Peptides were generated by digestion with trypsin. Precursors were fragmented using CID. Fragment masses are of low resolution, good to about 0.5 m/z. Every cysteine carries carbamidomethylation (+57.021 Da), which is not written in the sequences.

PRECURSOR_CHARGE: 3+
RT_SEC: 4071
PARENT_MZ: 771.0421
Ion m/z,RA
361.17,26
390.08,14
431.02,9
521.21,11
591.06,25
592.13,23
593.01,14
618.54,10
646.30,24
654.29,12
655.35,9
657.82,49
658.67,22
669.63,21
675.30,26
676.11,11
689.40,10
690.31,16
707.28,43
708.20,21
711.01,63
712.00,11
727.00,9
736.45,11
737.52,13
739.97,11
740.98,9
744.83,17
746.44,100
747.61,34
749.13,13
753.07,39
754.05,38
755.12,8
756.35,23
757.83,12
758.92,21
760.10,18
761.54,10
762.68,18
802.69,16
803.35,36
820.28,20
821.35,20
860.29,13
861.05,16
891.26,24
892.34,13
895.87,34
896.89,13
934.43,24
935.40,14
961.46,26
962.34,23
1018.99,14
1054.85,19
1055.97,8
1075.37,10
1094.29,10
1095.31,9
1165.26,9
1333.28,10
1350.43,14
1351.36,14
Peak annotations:
- y4, 390.08
- y5, 521.21
- y6, 592.13
- y7, 707.28
- y8, 820.28
- y9, 891.26
- y10, 962.34
- y11, 1075.37
- b12(2+), 675.30
- b13(2+), 711.01
- b14(2+), 746.44
- b15(2+), 803.35
- b16(2+), 860.29
- b17(2+), 895.87
- b18(2+), 961.46
- b19(2+), 1018.99
- y20-H2O(2+) or b20(2+), 1054.85
- y7+i, 708.20
- y9+i, 892.34
Shortlist: {"LADLVEEHAEELAALDAMDAGK": "99%"}
Molecular formula: C98H159N25O37S | Precursor error: -0.2 ppm | Intensity explained: 42% | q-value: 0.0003 | Observed mass: 2310.104 Da | Order not fixed by the main ion series: L1-E11, A20-K22